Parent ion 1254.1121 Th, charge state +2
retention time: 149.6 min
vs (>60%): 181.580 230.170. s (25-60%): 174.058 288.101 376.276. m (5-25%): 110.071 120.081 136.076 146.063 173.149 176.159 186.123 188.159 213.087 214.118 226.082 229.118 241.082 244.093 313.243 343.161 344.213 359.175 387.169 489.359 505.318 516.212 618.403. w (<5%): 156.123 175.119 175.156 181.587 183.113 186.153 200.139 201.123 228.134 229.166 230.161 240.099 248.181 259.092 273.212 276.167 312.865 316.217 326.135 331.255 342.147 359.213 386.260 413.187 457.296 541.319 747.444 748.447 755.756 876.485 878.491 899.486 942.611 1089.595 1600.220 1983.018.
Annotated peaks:
ion	m/z
y1	376.276
y2	505.318
y3	618.403
y4	747.444
y5	876.485
y7	1089.595
b1	174.058
b2	288.101
b3	387.169
b4	516.212
a1	146.063
a3	359.175
int(NVE)	343.161
imm(F)	120.081
whole tag	230.170
Likeliest peptide: (ac)-MNVENIFGNEEVNVEEIEK(tmt) [confident, 99%]
Mods: acetylation on the N-terminus and a TMT 6/10/11-plex tag on K19
Elemental formula: C105[13C]4H172N25[15N]O39S
Theoretical neutral mass: 2506.2100 Da
Intensity explained: 53%
Backbone bonds with an ion: 10 of 18
Source protein: 26S protease regulatory subunit 6A, putative (PF3D7_1130400, Q8II60)
Protein's organism: Plasmodium falciparum

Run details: The material is from Plasmodium falciparum 3D7. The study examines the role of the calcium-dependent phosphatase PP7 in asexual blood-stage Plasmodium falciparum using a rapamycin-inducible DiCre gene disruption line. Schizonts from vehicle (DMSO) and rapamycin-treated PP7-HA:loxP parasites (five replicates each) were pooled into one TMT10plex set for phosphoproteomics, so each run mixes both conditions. Experimental condition: strain: 3D7 DiCre PP7-HA:loxP; material: schizonts (saponin-lysed parasite pellet); medium: RPMI 1640 with Albumax II in human erythrocytes; extract: SMOAC phosphopeptide enrichment, basic reversed-phase fractionation; tmt channels: vehicle (DMSO) vs rapamycin-induced PP7 disruption, 5 each; fraction: fraction 4. Peptides were produced with trypsin as the protease. Spectra were acquired by HCD fragmentation; the instrument was Orbitrap Eclipse.